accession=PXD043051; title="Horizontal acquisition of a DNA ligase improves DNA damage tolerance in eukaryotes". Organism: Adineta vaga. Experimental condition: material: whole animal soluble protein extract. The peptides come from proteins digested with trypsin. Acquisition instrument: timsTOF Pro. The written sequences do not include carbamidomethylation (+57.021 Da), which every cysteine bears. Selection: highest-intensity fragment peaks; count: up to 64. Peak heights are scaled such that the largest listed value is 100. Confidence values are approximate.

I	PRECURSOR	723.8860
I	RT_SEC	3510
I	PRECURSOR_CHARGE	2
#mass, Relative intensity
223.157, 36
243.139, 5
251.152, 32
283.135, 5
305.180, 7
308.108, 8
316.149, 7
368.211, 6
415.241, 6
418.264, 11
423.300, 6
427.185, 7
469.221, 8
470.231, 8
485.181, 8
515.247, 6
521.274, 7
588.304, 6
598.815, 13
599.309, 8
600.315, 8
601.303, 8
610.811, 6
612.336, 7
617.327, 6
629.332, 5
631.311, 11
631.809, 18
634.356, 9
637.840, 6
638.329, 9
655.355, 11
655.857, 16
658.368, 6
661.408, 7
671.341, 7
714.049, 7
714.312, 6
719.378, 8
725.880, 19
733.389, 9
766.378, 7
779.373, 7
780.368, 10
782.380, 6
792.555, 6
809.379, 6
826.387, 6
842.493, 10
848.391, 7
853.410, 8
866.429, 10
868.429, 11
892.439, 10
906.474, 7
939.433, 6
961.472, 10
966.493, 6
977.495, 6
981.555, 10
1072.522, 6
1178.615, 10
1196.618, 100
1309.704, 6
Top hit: HIPEELFYISAK (confidence 99%)
Calculated mass: 1445.7555 Da; Matched intensity: 40%; Backbone bonds with an ion: 6 of 11; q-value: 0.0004
Annotated peaks:
223.157  a2
251.152  b2
305.180  y3
418.264  y4
515.247  b8²⁺
598.815  y10²⁺
655.355  y11²⁺
655.857  y11²⁺ isotope
719.378  b6
866.429  b7
1178.615  y10-H2O
1196.618  y10
1309.704  y11